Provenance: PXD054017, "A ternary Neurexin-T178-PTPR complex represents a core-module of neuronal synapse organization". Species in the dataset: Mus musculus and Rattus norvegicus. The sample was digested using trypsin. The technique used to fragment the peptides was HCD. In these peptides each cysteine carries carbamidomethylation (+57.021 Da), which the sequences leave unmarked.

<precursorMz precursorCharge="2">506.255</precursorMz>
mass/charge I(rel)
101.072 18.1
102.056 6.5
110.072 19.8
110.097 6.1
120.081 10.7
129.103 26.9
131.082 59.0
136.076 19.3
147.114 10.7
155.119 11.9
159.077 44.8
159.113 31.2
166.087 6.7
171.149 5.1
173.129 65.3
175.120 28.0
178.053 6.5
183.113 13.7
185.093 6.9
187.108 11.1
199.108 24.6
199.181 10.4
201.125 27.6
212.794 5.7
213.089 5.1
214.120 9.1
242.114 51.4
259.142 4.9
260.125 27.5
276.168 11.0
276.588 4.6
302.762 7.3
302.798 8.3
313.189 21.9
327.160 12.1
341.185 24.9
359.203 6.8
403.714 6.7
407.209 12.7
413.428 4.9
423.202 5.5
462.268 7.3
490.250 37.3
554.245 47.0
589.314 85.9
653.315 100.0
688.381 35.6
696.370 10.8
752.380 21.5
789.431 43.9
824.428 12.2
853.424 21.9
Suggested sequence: SATVVM(ox)MTR - 80%; or SATVVMM(ox)TR - 20%
These differ only in where the modification sits.
Neutral mass: 1010.495 Da
Explained peaks (first sequence): 131.082 is a2, 159.077 is b2, 173.129 is TV-CO internal, 175.120 is y1, 183.113 is TV-H2O internal, 201.125 is TV internal, 242.114 is b3-H2O, 259.142 is y2-NH3, 260.125 is b3, 276.168 is y2, 327.160 is y5 2+, 341.185 is b4-H2O, 407.209 is y3, 490.250 is y4-CH4SO, 554.245 is y4, 589.314 is y5-CH4SO, 653.315 is y5, 688.381 is y6-CH4SO, 752.380 is y6, 789.431 is y7-CH4SO, 853.424 is y7